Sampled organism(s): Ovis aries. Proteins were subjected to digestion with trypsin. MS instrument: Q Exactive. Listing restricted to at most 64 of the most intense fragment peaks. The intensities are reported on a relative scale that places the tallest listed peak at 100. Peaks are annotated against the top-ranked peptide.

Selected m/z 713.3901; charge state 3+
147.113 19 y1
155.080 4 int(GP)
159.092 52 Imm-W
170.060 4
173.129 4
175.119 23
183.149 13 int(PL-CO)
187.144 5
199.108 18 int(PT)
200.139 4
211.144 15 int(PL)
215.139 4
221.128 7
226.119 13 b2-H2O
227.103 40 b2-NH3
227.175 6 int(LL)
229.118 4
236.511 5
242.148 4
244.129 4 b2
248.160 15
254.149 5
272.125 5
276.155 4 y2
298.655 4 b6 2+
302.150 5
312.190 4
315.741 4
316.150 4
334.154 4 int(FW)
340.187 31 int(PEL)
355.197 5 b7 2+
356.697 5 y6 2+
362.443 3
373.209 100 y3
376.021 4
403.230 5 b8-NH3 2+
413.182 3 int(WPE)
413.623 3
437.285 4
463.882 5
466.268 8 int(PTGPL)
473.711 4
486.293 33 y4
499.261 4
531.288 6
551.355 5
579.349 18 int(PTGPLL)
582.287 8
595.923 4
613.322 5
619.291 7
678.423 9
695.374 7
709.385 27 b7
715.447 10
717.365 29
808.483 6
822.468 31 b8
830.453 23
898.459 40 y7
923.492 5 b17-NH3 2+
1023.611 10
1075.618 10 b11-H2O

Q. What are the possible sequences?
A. DKPTGPLLVATFWPELPEK
Confidence in the match: 0.99
Lower-ranked matches: none

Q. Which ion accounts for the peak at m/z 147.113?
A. m/z 147.113 = y1; the last residue (K), charge 1+.

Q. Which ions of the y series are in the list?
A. y1, y2, y3, y4, y6 and y7.

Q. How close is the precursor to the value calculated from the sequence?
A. Taking 713.3893 as the calculated m/z, the error equals +1.2 ppm.

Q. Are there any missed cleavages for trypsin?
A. No.